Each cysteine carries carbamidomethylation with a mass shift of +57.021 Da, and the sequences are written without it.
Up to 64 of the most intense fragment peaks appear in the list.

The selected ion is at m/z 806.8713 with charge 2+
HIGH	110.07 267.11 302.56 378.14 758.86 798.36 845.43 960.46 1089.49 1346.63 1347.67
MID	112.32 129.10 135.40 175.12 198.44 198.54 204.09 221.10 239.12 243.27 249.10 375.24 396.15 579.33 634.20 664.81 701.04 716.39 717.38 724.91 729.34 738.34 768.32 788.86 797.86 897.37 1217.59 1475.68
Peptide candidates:
- HEEKEDEHGFISR (99%)
Backbone bonds with an ion: 10 of 12
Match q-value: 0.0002
From protein: SHSP domain-containing protein (GEV33_012672, A0A8J6H942)
Position in protein: 104-116
Species: Tenebrio molitor
Observed mass: 1611.728 Da
Residues the ladder does not order: G9-F10, I11-S12
Fragment assignments:
y1	175.12
y3	375.24
y5	579.33
y6	716.39
y7	845.43
y8	960.46
y9	1089.49
y10	1217.59
y11	1346.63
y12	1475.68
y12 2+	738.34
b2	267.11
b3	396.15
b6	768.32
b7	897.37
y11-H2O 2+	664.81
y12-H2O 2+	729.34
b2-H2O	249.10
b3-H2O	378.14
a2	239.12
precursor-H2O 2+	797.86
precursor-NH3 2+	798.36
immonium H	110.07

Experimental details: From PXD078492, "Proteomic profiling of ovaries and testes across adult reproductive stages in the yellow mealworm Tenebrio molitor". Source species: Tenebrio molitor. Digested with trypsin. Fragmentation was carried out by HCD, with Q Exactive HF as the instrument.